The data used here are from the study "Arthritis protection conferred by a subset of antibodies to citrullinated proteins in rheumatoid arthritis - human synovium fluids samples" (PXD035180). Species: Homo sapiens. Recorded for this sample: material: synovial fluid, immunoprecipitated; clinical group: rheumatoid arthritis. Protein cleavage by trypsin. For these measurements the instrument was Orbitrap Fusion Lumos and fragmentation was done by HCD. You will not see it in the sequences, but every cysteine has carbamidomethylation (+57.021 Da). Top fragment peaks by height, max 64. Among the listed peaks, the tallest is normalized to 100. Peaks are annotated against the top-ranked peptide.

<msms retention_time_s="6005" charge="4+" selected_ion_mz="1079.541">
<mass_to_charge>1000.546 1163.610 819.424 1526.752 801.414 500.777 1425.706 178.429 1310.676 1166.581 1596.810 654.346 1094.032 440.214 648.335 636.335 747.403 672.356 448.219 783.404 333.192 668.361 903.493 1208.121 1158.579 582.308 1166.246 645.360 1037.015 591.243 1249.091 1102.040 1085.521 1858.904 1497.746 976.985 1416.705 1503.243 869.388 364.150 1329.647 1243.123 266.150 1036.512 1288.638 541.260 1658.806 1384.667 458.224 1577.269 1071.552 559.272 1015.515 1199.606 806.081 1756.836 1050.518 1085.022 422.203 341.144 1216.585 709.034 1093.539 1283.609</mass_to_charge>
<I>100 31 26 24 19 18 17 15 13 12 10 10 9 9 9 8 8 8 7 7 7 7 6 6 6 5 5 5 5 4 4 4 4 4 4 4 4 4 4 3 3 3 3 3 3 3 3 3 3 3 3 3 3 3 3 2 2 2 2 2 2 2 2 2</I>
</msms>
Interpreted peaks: y9 (1000.546), y10 (1163.610), b8 (819.424), y13 (1526.752), b8-H2O (801.414), y9++ (500.777), y12 (1425.706), y11 (1310.676), y31+++ isotope (1166.581), b7-H2O (654.346), b5-H2O (440.214), y5 (648.335), y6 (747.403), b7 (672.356), y3 (448.219), y2 (333.192), y8 (903.493), b23++ (1208.121), b22++ (1158.579), y10++ (582.308), y31+++ (1166.246), PSVTLF internal (645.360), b21++ (1102.040), b28++ (1503.243), TDF internal (364.150), b25-H2O++ (1329.647), b6-H2O (541.260), b5 (458.224), b6 (559.272), b23-NH3++ (1199.606), b4-H2O (341.144)
Potential peptides:
* SSPSVTLFPPSSEELETNKATLVCTITDFYPGVVTVDWK (strong, 90%)
Mods: only the fixed ones | Elemental formula: C195H300N44O64S | Theoretical neutral mass: 4314.1294 Da | Intensity explained: 73%